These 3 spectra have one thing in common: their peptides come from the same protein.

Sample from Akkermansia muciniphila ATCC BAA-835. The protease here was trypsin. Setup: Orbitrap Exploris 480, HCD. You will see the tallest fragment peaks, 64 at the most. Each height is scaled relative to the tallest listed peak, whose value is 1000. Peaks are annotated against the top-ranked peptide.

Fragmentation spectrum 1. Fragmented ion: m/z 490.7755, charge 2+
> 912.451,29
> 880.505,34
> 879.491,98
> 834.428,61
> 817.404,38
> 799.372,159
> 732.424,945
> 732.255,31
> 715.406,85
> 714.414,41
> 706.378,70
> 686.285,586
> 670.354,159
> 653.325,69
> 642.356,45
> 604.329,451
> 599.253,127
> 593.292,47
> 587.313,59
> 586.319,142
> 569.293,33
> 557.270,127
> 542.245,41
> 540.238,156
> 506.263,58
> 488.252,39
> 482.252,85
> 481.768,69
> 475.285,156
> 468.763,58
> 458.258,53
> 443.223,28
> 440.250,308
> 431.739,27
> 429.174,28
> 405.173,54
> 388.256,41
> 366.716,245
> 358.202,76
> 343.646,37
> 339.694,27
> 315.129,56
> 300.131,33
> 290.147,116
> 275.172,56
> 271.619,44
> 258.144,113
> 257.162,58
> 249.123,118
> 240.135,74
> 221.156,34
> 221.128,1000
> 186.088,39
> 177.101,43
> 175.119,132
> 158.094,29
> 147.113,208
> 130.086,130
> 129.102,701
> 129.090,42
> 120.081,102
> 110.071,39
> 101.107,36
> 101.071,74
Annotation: 147.11 (y1), 275.17 (y2), 388.26 (y3), 475.29 (y4), 604.33 (y5), 732.42 (y6), 366.72 (y6²⁺), 879.49 (y7), 440.25 (y7²⁺), 249.12 (b2), 506.26 (b4), 593.29 (b5), 706.38 (b6), 834.43 (b7), 129.10 (y1-H2O), 130.09 (y1-NH3), 257.16 (y2-H2O), 258.14 (y2-NH3), 458.26 (y4-NH3), 586.32 (y5-H2O), 714.41 (y6-H2O), 358.20 (y6-NH3²⁺), 431.74 (y7-NH3²⁺), 488.25 (b4-H2O), 817.40 (b7-NH3), 221.13 (a2), 481.77 (parent-H2O²⁺), 101.07 (Q immonium), 101.11 (K immonium), 120.08 (F immonium)
Sequences that fit:
* TFKESLQK (0.99)
Probable co-eluting peptide: KNAENIISGHDDR, charge 3, m/z 490.24; its peaks: 175.12 (y1), 290.15 (y2), 405.17 (y3), 443.22 (b4), 557.27 (b5), 599.25 (y5), 670.35 (b6), 686.29 (y6), 799.37 (y7), 912.45 (y8)

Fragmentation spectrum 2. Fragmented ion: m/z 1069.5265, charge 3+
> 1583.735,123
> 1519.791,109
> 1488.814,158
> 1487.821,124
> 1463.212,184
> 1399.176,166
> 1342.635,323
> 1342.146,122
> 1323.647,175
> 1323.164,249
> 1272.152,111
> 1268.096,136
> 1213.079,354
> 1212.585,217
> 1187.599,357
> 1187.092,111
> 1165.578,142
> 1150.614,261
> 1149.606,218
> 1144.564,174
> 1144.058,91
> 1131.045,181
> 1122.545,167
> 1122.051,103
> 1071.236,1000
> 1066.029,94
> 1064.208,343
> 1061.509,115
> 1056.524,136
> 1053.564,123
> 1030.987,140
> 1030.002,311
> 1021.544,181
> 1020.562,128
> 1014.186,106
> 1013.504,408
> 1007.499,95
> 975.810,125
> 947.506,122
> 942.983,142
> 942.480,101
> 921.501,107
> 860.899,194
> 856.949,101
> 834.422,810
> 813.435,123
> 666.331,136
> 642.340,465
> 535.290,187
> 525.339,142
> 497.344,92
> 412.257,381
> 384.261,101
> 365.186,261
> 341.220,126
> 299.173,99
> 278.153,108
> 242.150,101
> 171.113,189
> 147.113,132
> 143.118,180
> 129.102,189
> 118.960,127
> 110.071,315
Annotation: 147.11 (y1), 278.15 (y2), 365.19 (y3), 535.29 (y5), 666.33 (y6), 834.42 (y8), 947.51 (y9), 1165.58 (y11), 1323.65 (y13), 171.11 (b2), 341.22 (b4), 412.26 (b5), 525.34 (b6), 921.50 (b9), 1020.56 (b10), 1149.61 (b11), 1487.82 (b15), 942.48 (b19²⁺), 1187.09 (b24²⁺), 129.10 (y1-H2O), 1061.51 (y10-NH3), 1056.52 (b22-NH3²⁺), 143.12 (a2), 384.26 (a5), 497.34 (a6), 242.15 (int. IGA), 110.07 (H immonium), 942.98 (b19²⁺ M+1), 1150.61 (b11 M+1), 1488.81 (b15 M+1)
Sequences that fit:
* AVIGAIMQHVEPAGIHSGDSASMIPAMGISMK (0.90)

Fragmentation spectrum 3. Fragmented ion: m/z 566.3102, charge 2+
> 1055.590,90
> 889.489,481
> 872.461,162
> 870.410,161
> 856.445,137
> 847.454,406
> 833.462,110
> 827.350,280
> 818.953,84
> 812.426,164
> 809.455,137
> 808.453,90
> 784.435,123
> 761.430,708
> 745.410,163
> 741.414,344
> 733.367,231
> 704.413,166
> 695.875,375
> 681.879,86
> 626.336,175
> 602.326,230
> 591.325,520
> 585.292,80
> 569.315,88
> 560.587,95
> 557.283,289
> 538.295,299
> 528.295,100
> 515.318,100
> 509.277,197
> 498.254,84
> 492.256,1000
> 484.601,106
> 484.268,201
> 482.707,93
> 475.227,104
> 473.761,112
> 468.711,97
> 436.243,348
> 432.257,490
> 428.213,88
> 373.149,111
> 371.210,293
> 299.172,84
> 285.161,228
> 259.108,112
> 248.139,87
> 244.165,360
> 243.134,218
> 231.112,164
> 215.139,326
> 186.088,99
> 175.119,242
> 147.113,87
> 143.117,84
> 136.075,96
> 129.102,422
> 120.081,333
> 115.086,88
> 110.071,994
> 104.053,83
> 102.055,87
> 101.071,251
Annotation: 175.12 (y1), 492.26 (y4), 591.33 (y5), 704.41 (y6), 761.43 (y7), 889.49 (y8), 243.13 (b2), 428.21 (b4), 475.23 (y4-NH3), 872.46 (y8-NH3), 215.14 (a2), 299.17 (int. QGI), 101.07 (Q immonium), 102.06 (E immonium), 136.08 (Y immonium)
Sequences that fit:
* LEQGIVPGYR (0.99)

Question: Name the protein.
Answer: Carbamoyl phosphate synthase large chain (carB, B2URJ1).

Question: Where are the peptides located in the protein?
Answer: TFKESLQK (390-397), LEQGIVPGYR (510-519), AVIGAIMQHVEPAGIHSGDSASMIPAMGISMK (764-795).

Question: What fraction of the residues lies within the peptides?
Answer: Residue count: 50 covered of 1067 total (5%).